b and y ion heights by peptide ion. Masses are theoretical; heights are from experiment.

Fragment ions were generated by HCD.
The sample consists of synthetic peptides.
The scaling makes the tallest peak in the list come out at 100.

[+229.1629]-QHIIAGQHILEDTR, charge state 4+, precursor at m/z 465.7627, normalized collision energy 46
276.1666,100 [y2]; 495.2877,95 [b2]; 358.2288,73 [b1]; 175.1190,22 [y1]; 633.3203,22 [y5]; 608.3718,20 [b3]; 304.6895,16 [b3^2]; 248.1475,14 [b2^2];
746.4043,12 [y6]; 520.2361,6 [y4]; 721.4558,6 [b4]; 361.2315,5 [b4^2]; 391.1936,5 [y3]; 883.4632,5 [y7]; 396.7501,3 [b5^2]; 792.4929,3 [b5];
849.5144,3 [b6]; 977.5730,1 [b7]

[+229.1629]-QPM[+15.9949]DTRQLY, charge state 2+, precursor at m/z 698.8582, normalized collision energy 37
680.3726,100 [y5]; 358.2288,63 [b1]; 717.3439,10 [b4]; 579.3250,9 [y4]; 795.3995,7 [y6]; 1039.4877,6 [y8]; 182.0812,4 [y1]; 295.1652,2 [y2];
455.2816,2 [b2]; 487.7500,2 [b6^2]; 608.3213,1 [b8^2]; 818.3916,1 [b5]

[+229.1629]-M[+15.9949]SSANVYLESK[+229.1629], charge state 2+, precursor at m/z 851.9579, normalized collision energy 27
463.3078,100 [y2]; 868.4977,67 [y5]; 592.3503,46 [y3]; 377.2056,40 [b1]; 376.2757,38 [y1]; 835.4181,37 [b6]; 705.4344,33 [y4]; 1326.7102,23 [y10];
736.3497,19 [b5]; 1240.6082,19 [b9]; 1081.6091,17 [y7]; 622.3068,15 [b4]; 998.4814,15 [b7]; 1239.6782,15 [y9]; 464.2376,12 [b2]; 551.2697,12 [b3];
967.5662,12 [y6]; 1152.6462,12 [y8]; 1111.5656,10 [b8]

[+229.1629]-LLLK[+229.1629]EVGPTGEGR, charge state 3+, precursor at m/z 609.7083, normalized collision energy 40
232.1404,100 [y2]; 528.3651,82 [b5^2]; 343.2543,67 [b1]; 673.3264,50 [y7]; 456.3383,48 [b2]; 606.4100,45 [b7^2]; 175.1190,37 [y1]; 772.3948,34 [y8];
577.8993,33 [b6^2]; 742.9354,31 [y12^2]; 463.8438,28 [b4^2]; 569.4224,24 [b3]; 686.3933,21 [y11^2]; 901.4374,20 [y9]; 616.3049,19 [y6]; 629.8513,14 [y10^2];
827.0030,13 [b12^2]; 798.4922,12 [b11^2]; 418.2045,10 [y4]; 733.9709,10 [b10^2]; 705.4603,8 [b9^2]; 1055.7229,6 [b5]; 519.2521,5 [y5]; 1258.6953,4 [y10];
361.1830,3 [y3]; 181.0951,2 [y3^2]; 308.6561,2 [y6^2]; 654.9364,2 [b8^2]; 926.6803,2 [b4]; 1154.7913,2 [b6]; 1211.8127,2 [b7]; 1371.7793,2 [y11]

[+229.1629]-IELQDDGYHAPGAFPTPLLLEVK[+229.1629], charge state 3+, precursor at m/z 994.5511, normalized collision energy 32
650.8222,100 [b9^2]; 686.3408,77 [b10^2]; 1238.7921,36 [y9]; 1163.5781,29 [b8]; 798.8964,26 [b13^2]; 805.9896,23 [y13^2]; 872.4306,23 [b14^2]; 1040.6917,23 [y7];
376.2757,17 [y1]; 475.3441,16 [y2]; 604.3867,16 [y3]; 717.4708,16 [y4]; 1610.9719,14 [y13]; 943.4934,13 [b6]; 763.3779,12 [b12^2]; 1300.6371,12 [b9];
1371.6742,12 [b10]; 828.4664,9 [b5]; 830.5549,9 [y5]; 1000.5148,9 [b7]; 520.8495,8 [y7^2]; 472.2969,6 [b2]; 1385.8606,6 [y10]; 343.2543,5 [b1];
619.8997,5 [y9^2]; 693.4339,5 [y10^2]; 841.5081,5 [y14^2]; 585.3809,4 [b3]; 713.4395,4 [b4]; 971.4808,4 [b16^2]; 1141.7394,4 [y8]; 734.8671,3 [b11^2];
910.0376,3 [y15^2]; 1020.0800,2 [y17^2]; 1076.5493,2 [b18^2]; 1077.5935,2 [y18^2]; 1133.0913,2 [b19^2]; 1189.6333,1 [b20^2]; 1254.1547,1 [b21^2]; 1456.8977,1 [y11];
1513.9192,1 [y12]; 1682.0090,1 [y14]

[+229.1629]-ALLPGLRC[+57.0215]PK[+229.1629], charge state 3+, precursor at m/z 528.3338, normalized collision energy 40
527.3754,100 [b3]; 473.3285,88 [y2]; 414.2914,87 [b2]; 301.2073,51 [b1]; 681.4497,40 [b5]; 376.2757,37 [y1]; 528.8129,31 [y7^2]; 633.3591,30 [y3];
1056.6185,28 [y7]; 475.8211,25 [b7^2]; 641.8970,16 [y9^2]; 585.3549,13 [y8^2]; 237.1679,12 [y2^2]; 794.5338,10 [b6]; 555.8364,6 [b8^2]; 317.1832,3 [y3^2];
395.2338,3 [y4^2]; 1169.7026,3 [y8]; 451.7758,2 [y5^2]; 480.2865,2 [y6^2]; 624.4282,2 [b4]; 959.5658,2 [y6]; 789.4603,1 [y4]; 1282.7866,1 [y9]

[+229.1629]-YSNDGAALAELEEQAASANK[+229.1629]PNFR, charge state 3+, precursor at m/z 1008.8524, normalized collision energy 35
908.4312,100 [b7]; 709.3354,50 [b4]; 1221.5948,42 [b10]; 533.2831,41 [y4]; 1021.5152,40 [b8]; 837.3940,38 [b6]; 1162.6531,35 [y8]; 1304.7273,34 [y10];
1233.6902,33 [y9]; 1092.5522,32 [b9]; 393.2336,20 [b1]; 766.3569,19 [b5]; 1432.7858,19 [y11]; 1690.8710,16 [y13]; 1561.8284,15 [y12]; 175.1190,13 [y1];
1075.6210,13 [y7]; 716.8965,12 [y11^2]; 1004.5839,12 [y6]; 1158.6110,11 [y20^2]; 1334.6790,11 [b11]; 617.3487,10 [y9^2]; 781.4178,10 [y12^2]; 902.4812,10 [y14^2];
1463.7216,9 [b12]; 581.8301,8 [y8^2]; 652.8672,8 [y10^2]; 1425.7191,8 [b23^2]; 1592.7642,8 [b13]; 1803.9551,8 [y14]; 480.2656,7 [b2]; 594.3085,7 [b3];
1002.5211,7 [y16^2]; 1316.6619,7 [y23^2]; 890.5410,6 [y5]; 1094.5817,6 [y18^2]; 1932.9977,6 [y15]; 445.7741,5 [y5^2]; 845.9391,5 [y13^2]; 322.1874,4 [y2];
538.3141,4 [y7^2]; 1246.6371,4 [b20^2]; 967.0025,3 [y15^2]; 1720.8228,3 [b14]; 502.7956,2 [y6^2]

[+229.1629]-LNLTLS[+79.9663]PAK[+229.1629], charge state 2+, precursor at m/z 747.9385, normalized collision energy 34
544.3656,100 [y3]; 376.2757,61 [y1]; 343.2543,32 [b1]; 457.2972,30 [b2]; 671.4290,30 [b4]; 570.3813,25 [b3]; 784.5130,12 [b5]; 447.3128,6 [y2];
1119.6012,5 [b8]; 1152.6227,5 [y8]

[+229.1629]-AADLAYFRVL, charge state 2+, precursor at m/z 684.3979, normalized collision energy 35
487.2714,100 [b3]; 569.3163,86 [b8^2]; 671.3926,76 [b5]; 881.5244,72 [y7]; 834.4559,46 [b6]; 600.3555,24 [b4]; 1067.5884,23 [y9]; 301.2073,22 [b1];
618.8505,20 [b9^2]; 768.4403,16 [y6]; 534.3398,13 [y4]; 231.1703,12 [y2]; 372.2444,11 [b2]; 996.5513,10 [y8]; 981.5243,7 [b7]; 132.1019,5 [y1]

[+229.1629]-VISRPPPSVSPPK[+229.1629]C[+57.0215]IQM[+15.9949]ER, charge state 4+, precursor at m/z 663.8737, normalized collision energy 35
343.2315,100 [b4^2]; 175.1190,82 [y1]; 625.3770,64 [b10^2]; 329.2386,55 [b1]; 734.7659,55 [b16^3]; 442.3227,45 [b2]; 601.0415,36 [b13^3]; 654.3851,36 [b14^3];
685.4558,36 [b4]; 692.0798,36 [b15^3]; 529.3547,27 [b3]; 702.3705,27 [y9^2]; 887.4631,27 [y13^2]; 532.3267,18 [b8^2]; 581.8609,18 [b9^2]; 624.3287,18 [y14^3];
745.8865,18 [y10^2]; 826.7919,18 [b18^3]; 935.9894,18 [y14^2]; 984.5159,18 [y15^2]; 304.1616,9 [y2]; 783.7778,9 [b17^3]; 1249.7466,9 [b10]

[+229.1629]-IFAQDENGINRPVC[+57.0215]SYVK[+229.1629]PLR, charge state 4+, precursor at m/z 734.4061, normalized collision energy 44
343.2543,100 [b1]; 175.1190,95 [y1]; 490.3227,86 [b2]; 561.3598,55 [b3]; 804.4453,43 [b5]; 385.2558,40 [y3]; 689.4184,27 [b4]; 1447.8292,17 [y10];
724.4183,15 [y10^2]; 933.4879,12 [b6]; 1251.7081,11 [y8]; 742.5137,10 [y4]; 1047.5309,10 [b7]; 1104.5522,10 [b8]; 1091.6775,8 [y7]; 626.3577,6 [y8^2];
841.5821,6 [y5]; 1004.6454,5 [y6]; 288.2030,4 [y2]; 675.8919,4 [y9^2]; 1001.5645,4 [y15^2]; 1066.0858,4 [y16^2]; 1123.5992,4 [y17^2]; 1350.7765,4 [y9];
421.2947,3 [y5^2]; 502.8264,3 [y6^2]; 744.3939,3 [b11^2]; 944.5430,3 [y14^2]